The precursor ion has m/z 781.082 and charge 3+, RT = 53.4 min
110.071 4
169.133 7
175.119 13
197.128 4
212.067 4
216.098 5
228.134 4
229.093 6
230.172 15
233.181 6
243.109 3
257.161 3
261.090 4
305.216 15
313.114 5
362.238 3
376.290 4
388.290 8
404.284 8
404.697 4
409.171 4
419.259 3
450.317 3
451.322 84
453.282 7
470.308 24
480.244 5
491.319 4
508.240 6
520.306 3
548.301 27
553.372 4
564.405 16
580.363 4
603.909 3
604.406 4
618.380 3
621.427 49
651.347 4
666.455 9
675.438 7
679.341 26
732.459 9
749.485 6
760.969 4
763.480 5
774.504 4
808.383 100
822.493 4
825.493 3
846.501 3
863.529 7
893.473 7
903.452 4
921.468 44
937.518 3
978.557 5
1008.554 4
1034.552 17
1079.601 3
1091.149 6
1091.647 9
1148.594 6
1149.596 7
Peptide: (+304.21)-GGEMEILNNTDNQGIK(+304.21), 99%
Mods: a TMTpro tag on the N-terminus and a TMTpro tag on K16; Chemical formula: C86[13C]14H167N23[15N]4O34S; Calculated mass: 2340.2241 Da; Explained intensity: 69%; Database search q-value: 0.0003; Protein: Ras GTPase-activating-like protein IQGAP2 (IQGAP2, Q13576); Residues: 857-872; Measured neutral mass: 2340.224 Da
Fragment matches: {"216.098": "internal-NT", "228.134": "internal-LN", "229.093": "internal-NN", "243.109": "internal-NQ", "261.090": "internal-EM", "305.216": "intact tag", "362.238": "b1", "419.259": "b2", "451.322": "y1", "520.306": "a3", "548.301": "b3", "564.405": "y2", "604.406": "y3-17", "621.427": "y3", "651.347": "a4", "679.341": "b4", "732.459": "y4-17", "749.485": "y4", "808.383": "b5", "846.501": "y5-17", "863.529": "y5", "893.473": "a6", "903.452": "b6-18", "921.468": "b6", "978.557": "y6", "1034.552": "b7", "1079.601": "y7", "1148.594": "b8", "1149.596": "b8 iso1"}

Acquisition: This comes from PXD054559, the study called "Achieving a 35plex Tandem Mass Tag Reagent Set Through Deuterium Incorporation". In terms of species, the sample is from Homo sapiens. The sample: material: cells. Proteins were digested with trypsin. Fragmentation by HCD.